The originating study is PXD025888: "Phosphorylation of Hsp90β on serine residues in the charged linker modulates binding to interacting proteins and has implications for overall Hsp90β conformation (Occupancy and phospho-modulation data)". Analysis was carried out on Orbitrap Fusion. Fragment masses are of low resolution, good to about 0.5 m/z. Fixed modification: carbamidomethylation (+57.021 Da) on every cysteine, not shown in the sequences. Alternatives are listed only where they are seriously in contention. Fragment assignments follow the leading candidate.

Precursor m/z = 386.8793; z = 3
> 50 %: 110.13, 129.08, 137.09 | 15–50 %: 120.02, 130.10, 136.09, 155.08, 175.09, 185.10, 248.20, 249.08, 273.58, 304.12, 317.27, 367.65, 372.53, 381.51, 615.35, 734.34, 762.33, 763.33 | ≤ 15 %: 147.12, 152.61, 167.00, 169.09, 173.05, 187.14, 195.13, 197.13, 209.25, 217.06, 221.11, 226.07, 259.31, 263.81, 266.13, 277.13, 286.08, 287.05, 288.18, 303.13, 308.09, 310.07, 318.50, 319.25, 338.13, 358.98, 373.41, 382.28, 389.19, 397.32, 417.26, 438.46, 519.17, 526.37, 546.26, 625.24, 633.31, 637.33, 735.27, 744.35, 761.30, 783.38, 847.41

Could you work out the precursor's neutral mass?
With 1.00728 as the proton mass, (m/z − 1.00728) × 3 = 1157.616 Da.

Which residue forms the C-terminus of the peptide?
Lysine [K].

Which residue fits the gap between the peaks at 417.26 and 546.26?
The spacing comes out at 129.00. That corresponds to glutamate (E), residue mass 129.04.

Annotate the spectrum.
110.13: Imm-H | 137.09: y1-18 | 152.61: b2^2+ | 155.08: y1 | 209.25: b3^2+ | 263.81: y4^2+ | 266.13: y2-18 | 273.58: b4^2+ | 304.12: b2 | 308.09: b5-18^2+ | 317.27: b5^2+ | 389.19: a3 | 397.32: y3 | 417.26: b3 | 438.46: b7^2+ | 526.37: y4 | 546.26: b4 | 633.31: b5 | 744.35: b6-18 | 762.33: b6 | 763.33: b6 M+1

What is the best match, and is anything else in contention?
HR[Label:13C(6)15N(4)]IESELEK[Label:13C(6)15N(2)]
How sure: 99%

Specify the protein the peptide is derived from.
IQ motif and SEC7 domain-containing protein 1 (IQSEC1, Q6DN90), residues 870 to 878.

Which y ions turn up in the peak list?
y1, y3 and y4.